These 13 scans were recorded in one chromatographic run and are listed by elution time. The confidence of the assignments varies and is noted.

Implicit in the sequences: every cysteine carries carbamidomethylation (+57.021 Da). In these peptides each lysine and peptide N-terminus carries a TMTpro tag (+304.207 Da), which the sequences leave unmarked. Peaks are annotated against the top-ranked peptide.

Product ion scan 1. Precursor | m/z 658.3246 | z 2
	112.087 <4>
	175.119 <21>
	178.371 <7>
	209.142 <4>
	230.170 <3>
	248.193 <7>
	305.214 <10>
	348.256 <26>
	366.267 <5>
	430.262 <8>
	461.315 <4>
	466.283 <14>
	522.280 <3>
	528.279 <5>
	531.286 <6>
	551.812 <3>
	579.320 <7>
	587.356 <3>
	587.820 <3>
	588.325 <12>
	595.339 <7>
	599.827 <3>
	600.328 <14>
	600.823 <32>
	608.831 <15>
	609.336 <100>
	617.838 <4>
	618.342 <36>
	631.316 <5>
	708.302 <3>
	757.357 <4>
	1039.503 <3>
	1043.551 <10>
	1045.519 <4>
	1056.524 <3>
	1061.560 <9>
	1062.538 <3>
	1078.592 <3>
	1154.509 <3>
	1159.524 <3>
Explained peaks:
mz,ion
175.119,y1+
631.316,y7+
461.315,b1+
757.357,y9-H3PO4+
587.356,b3-H3PO4+
1043.551,b9-H3PO4+
522.280,b9-H3PO4++
609.336,precursor-H3PO4++
112.087,imm(R-NH3)
305.214,whole tag
Candidate sequences:
- RGS(ph)AGGVGDR - 0.90

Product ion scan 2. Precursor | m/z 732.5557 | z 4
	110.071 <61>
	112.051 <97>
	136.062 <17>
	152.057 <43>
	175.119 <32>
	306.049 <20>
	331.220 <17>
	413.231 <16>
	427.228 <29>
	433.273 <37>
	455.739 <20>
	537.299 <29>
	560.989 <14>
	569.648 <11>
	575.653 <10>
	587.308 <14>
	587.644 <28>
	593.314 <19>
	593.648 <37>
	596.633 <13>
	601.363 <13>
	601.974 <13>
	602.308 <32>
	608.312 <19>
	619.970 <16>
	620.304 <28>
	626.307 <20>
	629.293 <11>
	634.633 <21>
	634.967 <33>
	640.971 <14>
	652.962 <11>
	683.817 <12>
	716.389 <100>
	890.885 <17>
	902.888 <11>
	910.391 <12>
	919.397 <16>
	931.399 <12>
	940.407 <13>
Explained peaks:
mz,ion
175.119,y1+
331.220,y2+
433.273,b2+
601.363,b4+
716.389,b5+
427.228,b6++
455.739,b7++
110.071,imm(H)
Candidate sequences:
- GAPADHGPEGSGGERHS(ph)DTDS(ph)DRR - 0.30
- GAPADHGPEGS(ph)GGERHSDTDS(ph)DRR - 0.20
- GAPADHGPEGSGGERHSDT(ph)DS(ph)DRR - 0.15
- GAPADHGPEGS(ph)GGERHS(ph)DTDSDRR - 0.10
- anything else - 0.25
These differ only in where the modification sits.

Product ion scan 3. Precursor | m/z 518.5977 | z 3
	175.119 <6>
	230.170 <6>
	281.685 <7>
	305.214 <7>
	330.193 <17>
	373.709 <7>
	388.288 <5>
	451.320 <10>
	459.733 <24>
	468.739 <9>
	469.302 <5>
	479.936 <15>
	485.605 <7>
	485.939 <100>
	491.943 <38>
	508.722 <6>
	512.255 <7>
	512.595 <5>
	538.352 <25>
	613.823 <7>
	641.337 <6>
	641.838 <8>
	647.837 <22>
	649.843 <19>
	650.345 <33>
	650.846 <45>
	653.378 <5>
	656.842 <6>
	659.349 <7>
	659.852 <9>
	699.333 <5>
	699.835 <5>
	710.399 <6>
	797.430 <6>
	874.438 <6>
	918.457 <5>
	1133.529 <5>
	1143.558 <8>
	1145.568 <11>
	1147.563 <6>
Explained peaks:
mz,ion
451.320,y1+
538.352,y2+
653.378,y3+
710.399,y4+
797.430,y5+
508.722,b6++
330.193,b3-H3PO4++
373.709,b4-H3PO4++
918.457,b6-H3PO4+
459.733,b6-H3PO4++
485.939,precursor-H3PO4+++
512.595,precursor-H2O+++
305.214,whole tag
Candidate sequences:
- RES(ph)SGDSK - 0.99

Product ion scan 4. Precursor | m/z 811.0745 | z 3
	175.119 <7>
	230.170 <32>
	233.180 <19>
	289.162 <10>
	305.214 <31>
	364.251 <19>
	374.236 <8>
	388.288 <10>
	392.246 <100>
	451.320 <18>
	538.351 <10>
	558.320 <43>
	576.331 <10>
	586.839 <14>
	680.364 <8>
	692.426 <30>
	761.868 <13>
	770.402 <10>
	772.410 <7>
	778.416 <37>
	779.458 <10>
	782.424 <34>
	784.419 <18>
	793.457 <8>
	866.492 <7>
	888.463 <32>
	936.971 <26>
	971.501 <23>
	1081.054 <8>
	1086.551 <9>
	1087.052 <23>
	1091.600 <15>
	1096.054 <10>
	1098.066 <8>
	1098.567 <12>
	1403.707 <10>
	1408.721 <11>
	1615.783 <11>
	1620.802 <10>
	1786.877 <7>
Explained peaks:
mz,ion
451.320,y1+
538.351,y2+
692.426,y4+
779.458,y5+
866.492,y6+
1091.600,y8+
782.424,y13++
888.463,y15++
392.246,b1+
971.501,y17-H3PO4++
558.320,b3-H3PO4+
770.402,b5-H3PO4+
364.251,a1+
778.416,precursor-H3PO4+++
305.214,whole tag
Candidate sequences:
- SPS(ph)PDSAASRPQSSPGSK - 0.98

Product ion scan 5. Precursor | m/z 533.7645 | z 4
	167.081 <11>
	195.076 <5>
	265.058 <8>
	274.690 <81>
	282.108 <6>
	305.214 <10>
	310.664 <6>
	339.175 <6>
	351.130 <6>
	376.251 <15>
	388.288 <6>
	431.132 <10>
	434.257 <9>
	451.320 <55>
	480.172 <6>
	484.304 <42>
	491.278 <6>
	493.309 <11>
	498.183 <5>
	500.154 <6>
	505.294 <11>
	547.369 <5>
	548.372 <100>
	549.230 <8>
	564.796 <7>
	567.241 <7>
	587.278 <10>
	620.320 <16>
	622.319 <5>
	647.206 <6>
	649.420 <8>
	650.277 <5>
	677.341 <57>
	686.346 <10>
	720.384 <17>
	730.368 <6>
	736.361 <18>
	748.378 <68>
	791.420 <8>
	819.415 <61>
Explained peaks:
mz,ion
451.320,y1+
548.372,y2+
274.690,y2++
649.420,y3+
376.251,b1+
505.294,b2+
620.320,b3+
677.341,b4+
748.378,b5+
819.415,b6+
730.368,b5-H2O+
720.384,a5+
791.420,a6+
265.058,int(PS(ph))
305.214,whole tag
Candidate sequences:
- AEDGAAPS(ph)PSSETPK - 0.65
- AEDGAAPSPS(ph)SETPK - 0.15
- AEDGAAPSPSS(ph)ETPK - 0.15
These differ only in where the modification sits.

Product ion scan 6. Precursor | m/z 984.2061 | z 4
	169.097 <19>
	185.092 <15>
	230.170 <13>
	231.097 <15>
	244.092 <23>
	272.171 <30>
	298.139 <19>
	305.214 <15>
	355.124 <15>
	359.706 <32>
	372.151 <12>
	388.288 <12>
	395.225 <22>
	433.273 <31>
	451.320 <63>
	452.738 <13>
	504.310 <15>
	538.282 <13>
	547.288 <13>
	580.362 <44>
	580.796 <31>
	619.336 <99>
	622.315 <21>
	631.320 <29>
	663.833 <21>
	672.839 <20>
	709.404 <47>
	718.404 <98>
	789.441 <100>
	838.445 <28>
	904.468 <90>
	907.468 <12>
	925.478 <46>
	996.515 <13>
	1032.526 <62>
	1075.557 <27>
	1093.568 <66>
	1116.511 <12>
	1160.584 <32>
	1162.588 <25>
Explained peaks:
mz,ion
451.320,y1+
580.362,y2+
709.404,y3+
838.445,y4+
925.478,y5+
996.515,y6+
1093.568,y7+
547.288,y7++
433.273,b1+
504.310,b2+
619.336,b3+
718.404,b4+
789.441,b5+
904.468,b6+
1032.526,b7+
1160.584,b8+
907.468,y5-H2O+
1075.557,y7-H2O+
538.282,y7-H2O++
1162.588,y8-H3PO4+
1116.511,y18-H3PO4++
169.097,int(PA)
231.097,int(TE)
244.092,int(DQ)
298.139,int(PAE)
372.151,int(DQQ)
305.214,whole tag
Candidate sequences:
- QADVADQQTTELPAENGETENQS(ph)PASEEEK - 0.85
- QADVADQQTT(ph)ELPAENGETENQSPASEEEK - 0.05
These differ only in where the modification sits.

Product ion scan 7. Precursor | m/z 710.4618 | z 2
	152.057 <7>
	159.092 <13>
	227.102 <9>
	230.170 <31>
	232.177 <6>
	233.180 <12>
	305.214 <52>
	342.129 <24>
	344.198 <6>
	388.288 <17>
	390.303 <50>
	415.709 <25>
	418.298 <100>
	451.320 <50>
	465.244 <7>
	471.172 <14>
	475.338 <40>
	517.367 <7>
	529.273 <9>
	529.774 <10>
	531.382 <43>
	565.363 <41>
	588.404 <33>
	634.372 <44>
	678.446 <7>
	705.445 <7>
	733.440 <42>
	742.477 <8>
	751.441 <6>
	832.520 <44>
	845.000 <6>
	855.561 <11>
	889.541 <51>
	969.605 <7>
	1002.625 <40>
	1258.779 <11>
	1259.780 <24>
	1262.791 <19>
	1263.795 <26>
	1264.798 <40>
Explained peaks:
mz,ion
451.320,y1+
565.363,y2+
678.446,y3+
832.520,y5+
889.541,y6+
1002.625,y7+
418.298,b1+
531.382,b2+
588.404,b3+
742.477,b5+
855.561,b6+
969.605,b7+
390.303,a1+
305.214,whole tag
Candidate sequences:
- ILGPGLNK - 0.99

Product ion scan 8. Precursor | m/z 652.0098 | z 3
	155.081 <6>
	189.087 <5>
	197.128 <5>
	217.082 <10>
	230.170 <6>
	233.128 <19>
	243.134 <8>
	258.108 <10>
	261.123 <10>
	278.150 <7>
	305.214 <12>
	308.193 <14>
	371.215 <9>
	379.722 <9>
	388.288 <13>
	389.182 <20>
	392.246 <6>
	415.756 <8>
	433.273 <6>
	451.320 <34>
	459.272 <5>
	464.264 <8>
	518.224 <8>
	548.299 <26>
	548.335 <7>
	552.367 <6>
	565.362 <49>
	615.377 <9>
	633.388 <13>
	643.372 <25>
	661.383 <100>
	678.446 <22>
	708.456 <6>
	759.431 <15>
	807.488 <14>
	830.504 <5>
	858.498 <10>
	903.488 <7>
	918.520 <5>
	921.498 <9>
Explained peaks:
mz,ion
451.320,y1+
565.362,y2+
678.446,y3+
807.488,y4+
392.246,b1+
548.335,y2-NH3+
918.520,y5-NH3+
459.272,y5-H2O++
548.299,b3-H3PO4+
661.383,b4-H3PO4+
921.498,b6-H3PO4+
233.128,int(PY-CO)
243.134,int(EL)
258.108,int(QE)
261.123,int(PY)
389.182,int(PYQ)
518.224,int(PYQE)
305.214,whole tag
Candidate sequences:
- SSS(ph)LPYQELNK - 0.65
- SS(ph)SLPYQELNK - 0.35
These differ only in where the modification sits.

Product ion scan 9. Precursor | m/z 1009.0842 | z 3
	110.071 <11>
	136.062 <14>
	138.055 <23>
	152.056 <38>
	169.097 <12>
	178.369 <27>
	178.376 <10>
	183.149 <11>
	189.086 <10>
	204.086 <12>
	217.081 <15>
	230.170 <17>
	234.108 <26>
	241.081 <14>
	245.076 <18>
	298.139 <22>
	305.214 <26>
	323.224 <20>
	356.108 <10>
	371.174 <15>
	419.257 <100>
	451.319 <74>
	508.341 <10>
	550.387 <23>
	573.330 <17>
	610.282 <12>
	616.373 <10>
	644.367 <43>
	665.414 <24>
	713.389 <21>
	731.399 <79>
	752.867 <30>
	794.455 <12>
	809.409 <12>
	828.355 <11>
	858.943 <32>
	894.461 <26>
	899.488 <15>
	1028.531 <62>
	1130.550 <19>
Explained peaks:
mz,ion
234.108,y2+
419.257,b1+
573.330,b3+
644.367,b4+
731.399,b5+
899.488,b7+
1028.531,b8+
217.081,y2-NH3+
713.389,b5-H2O+
616.373,a4+
298.139,int(PAE)
371.174,int(PLC)
305.214,whole tag
Candidate sequences:
- NPGASPAEPLCVENDS(ph)SSLEDAS(ph)TN - 0.20
- NPGASPAEPLCVENDSSS(ph)LEDAS(ph)TN - 0.20
- NPGASPAEPLCVENDSS(ph)SLEDAS(ph)TN - 0.15
- NPGASPAEPLCVENDS(ph)SS(ph)LEDASTN - 0.10
- anything else - 0.35
These differ only in where the modification sits.

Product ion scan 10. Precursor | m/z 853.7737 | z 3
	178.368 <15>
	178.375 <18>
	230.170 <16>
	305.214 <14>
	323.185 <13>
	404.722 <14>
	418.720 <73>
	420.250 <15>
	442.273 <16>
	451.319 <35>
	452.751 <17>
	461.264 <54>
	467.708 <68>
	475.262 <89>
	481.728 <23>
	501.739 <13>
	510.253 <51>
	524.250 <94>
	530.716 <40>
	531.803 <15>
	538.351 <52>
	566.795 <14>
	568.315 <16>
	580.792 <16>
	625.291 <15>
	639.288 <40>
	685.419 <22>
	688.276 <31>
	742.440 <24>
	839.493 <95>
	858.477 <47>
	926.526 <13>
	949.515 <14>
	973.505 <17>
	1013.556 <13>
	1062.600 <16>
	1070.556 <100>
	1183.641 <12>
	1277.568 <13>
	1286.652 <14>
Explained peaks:
mz,ion
451.319,y1+
538.351,y2+
685.419,y3+
742.440,y4+
839.493,y5+
420.250,y5++
926.526,y6+
1013.556,y7+
1286.652,y10+
442.273,b1+
467.708,b6++
524.250,b7++
580.792,b8++
568.315,b3-H3PO4+
418.720,b6-H3PO4++
949.515,b7-H3PO4+
475.262,b7-H3PO4++
1062.600,b8-H3PO4+
531.803,b8-H3PO4++
305.214,whole tag
Candidate sequences:
- HGS(ph)GPNIILTGDSSPGFSK - 0.99

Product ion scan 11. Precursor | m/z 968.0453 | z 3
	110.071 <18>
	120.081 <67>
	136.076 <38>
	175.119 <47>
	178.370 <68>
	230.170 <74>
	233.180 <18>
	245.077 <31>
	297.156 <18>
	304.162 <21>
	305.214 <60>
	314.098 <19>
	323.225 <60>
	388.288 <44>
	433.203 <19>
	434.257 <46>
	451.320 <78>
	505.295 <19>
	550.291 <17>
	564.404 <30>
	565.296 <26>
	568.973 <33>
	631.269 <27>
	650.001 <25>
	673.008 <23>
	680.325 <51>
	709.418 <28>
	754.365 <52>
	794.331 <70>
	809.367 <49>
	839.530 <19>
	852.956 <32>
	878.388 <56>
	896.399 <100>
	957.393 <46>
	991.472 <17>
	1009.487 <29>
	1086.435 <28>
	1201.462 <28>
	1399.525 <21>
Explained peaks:
mz,ion
175.119,y1+
304.162,y2+
433.203,y3+
434.257,b1+
565.296,b2+
680.325,b3+
809.367,b4+
896.399,b5+
1009.487,b6+
631.269,y5-H3PO4+
794.331,y6-H3PO4+
957.393,y7-H3PO4+
1086.435,y8-H3PO4+
1201.462,y9-H3PO4+
878.388,b5-H2O+
991.472,b6-H2O+
245.077,int(DE)
136.076,imm(Y)
305.214,whole tag
Candidate sequences:
- EMDESLANLS(ph)EDEYYS(ph)EEER - 0.99

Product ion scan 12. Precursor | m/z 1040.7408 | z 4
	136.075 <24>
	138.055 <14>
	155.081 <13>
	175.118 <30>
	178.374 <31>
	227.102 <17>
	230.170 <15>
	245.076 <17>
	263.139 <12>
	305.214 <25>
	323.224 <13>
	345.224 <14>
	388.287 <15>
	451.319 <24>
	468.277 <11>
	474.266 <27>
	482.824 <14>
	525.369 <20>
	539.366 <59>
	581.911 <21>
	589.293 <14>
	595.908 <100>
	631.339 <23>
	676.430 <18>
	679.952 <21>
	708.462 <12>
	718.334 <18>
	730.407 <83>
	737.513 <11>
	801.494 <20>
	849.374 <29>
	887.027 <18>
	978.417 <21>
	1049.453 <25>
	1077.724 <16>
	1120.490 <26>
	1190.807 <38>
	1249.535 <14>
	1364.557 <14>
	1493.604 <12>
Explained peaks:
mz,ion
175.118,y1+
345.224,y3+
474.266,y4+
589.293,y5+
718.334,y6+
849.374,y7+
978.417,y8+
1049.453,y9+
1120.490,y10+
1249.535,y11+
1364.557,y12+
1493.604,y13+
737.513,b1+
482.824,b4++
1077.724,b5+
539.366,b5++
1190.807,b6+
595.908,b6++
679.952,b8++
708.462,b9++
801.494,b11++
887.027,b13++
155.081,int(GP)
227.102,int(PE)
245.076,int(DE)
305.214,whole tag
Candidate sequences:
- KLGGLLPAGGENGPEATDVS(ph)DEDEAAEMEDEAVR - 0.65
- KLGGLLPAGGENGPEAT(ph)DVSDEDEAAEMEDEAVR - 0.35
These differ only in where the modification sits.

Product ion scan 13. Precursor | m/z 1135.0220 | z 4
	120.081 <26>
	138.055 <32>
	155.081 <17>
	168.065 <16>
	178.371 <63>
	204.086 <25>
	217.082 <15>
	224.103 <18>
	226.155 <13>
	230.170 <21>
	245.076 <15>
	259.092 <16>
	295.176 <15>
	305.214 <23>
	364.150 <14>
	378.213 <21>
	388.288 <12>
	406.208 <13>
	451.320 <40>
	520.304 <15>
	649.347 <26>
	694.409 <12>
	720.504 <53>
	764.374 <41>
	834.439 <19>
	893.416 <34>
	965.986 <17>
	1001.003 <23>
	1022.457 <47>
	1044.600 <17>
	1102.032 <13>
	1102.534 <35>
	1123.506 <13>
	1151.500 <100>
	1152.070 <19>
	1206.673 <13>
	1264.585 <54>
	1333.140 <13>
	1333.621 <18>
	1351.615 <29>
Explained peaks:
mz,ion
451.320,y1+
720.504,y3+
1206.673,y7+
834.439,y11++
1001.003,y14++
1102.032,y16++
1333.140,y20++
520.304,b2+
649.347,b3+
764.374,b4+
893.416,b5+
1022.457,b6+
1151.500,b7+
1264.585,b8+
1351.615,b9+
1123.506,a7+
155.081,int(PG)
217.082,int(SE)
245.076,int(ED)
259.092,int(EE)
364.150,int(SEF)
120.081,imm(F)
305.214,whole tag
Candidate sequences:
- SQEDEEEISTS(ph)PGVSEFVSDAFDTCSLNQEDLRK - 0.80
- anything else - 0.20

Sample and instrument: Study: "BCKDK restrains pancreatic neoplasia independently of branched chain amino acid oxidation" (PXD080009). The biological material was derived from Mus musculus. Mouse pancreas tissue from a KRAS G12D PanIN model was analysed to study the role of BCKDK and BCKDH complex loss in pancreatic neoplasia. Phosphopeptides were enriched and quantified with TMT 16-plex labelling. Recorded for this sample: material: pancreas tissue; extract: phosphopeptide enrichment (Fe-NTA). Digested with trypsin. Acquisition: HCD on Orbitrap Fusion Lumos.